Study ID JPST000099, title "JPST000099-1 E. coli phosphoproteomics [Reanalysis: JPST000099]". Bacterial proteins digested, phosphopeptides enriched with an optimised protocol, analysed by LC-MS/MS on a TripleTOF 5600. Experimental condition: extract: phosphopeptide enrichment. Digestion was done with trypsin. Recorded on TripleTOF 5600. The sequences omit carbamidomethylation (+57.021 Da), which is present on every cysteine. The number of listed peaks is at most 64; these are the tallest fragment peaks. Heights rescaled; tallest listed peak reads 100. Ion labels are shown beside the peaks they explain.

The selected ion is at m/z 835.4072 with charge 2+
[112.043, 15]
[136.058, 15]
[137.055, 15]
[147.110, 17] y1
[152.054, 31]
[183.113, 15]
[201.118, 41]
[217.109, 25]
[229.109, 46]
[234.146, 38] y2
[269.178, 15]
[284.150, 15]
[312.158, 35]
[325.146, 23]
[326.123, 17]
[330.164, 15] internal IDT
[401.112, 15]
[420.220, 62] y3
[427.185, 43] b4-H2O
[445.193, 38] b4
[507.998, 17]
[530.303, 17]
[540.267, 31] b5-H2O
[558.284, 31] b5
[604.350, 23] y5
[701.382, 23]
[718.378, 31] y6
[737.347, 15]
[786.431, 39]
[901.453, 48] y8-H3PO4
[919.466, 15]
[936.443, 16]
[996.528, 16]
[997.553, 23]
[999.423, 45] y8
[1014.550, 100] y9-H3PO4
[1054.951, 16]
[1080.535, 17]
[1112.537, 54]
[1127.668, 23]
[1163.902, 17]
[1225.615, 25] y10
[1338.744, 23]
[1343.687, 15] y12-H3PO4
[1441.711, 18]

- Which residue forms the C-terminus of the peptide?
  Lysine (K).

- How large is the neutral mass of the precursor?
  1668.800 Da, found by subtracting 1.00728 from the m/z and multiplying the difference by 2.

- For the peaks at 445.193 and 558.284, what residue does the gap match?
  The match is leucine or isoleucine (L/I): gap 113.091, residue mass 113.084.

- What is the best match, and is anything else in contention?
  DIDTLIS(ph)NNALWSK
Match probability: 0.98